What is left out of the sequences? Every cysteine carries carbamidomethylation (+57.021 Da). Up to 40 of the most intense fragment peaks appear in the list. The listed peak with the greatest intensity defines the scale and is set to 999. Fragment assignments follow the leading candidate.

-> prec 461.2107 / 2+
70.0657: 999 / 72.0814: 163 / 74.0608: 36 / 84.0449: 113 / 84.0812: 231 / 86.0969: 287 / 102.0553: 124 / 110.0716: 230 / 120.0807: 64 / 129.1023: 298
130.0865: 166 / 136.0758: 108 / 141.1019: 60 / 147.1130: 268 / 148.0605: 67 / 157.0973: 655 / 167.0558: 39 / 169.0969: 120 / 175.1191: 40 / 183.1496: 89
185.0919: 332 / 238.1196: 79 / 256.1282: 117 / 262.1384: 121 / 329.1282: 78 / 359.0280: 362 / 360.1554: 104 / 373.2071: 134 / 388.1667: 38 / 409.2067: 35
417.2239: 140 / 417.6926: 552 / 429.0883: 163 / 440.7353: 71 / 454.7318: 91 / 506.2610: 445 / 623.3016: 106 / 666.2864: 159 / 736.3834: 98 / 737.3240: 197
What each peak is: y1 +K at 147.1130 | y2 +D at 262.1384 | y3 +F at 409.2067 | y4 +P at 506.2610 | y5 +C at 666.2864 | y6 +A at 737.3240 | y7^2+ +P at 417.6926 | b2 +SP at 185.0919 | b3 +A at 256.1282 | y1-H2O at 129.1023 | y1-NH3 at 130.0865 | b3-H2O at 238.1196 | a2 at 157.0973 | int PA-CO at 141.1019 | int PA at 169.0969 | int PAC at 329.1282 | int PFD at 360.1554 | imm. P at 70.0657 | imm. K-NH3 at 84.0812 | imm. F at 120.0807
Hits:
* SPACPFDK (confidence 0.99)
Backbone bonds with an ion: 7 of 7
Source protein: Transcription regulator protein BACH2 (BACH2, Q9BYV9)
Protein positions: 367-374
Taxon: Homo sapiens
Neutral mass: 920.407 Da
Residues whose order the peaks leave open: none

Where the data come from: Source species: Homo sapiens. Sample conditions: strain: U2OS; treatment: hydroxyurea; time: 24 h; extract: His10-SUMO-2 conjugate purification (denaturing). Digested with trypsin. Peptide fragmentation: HCD.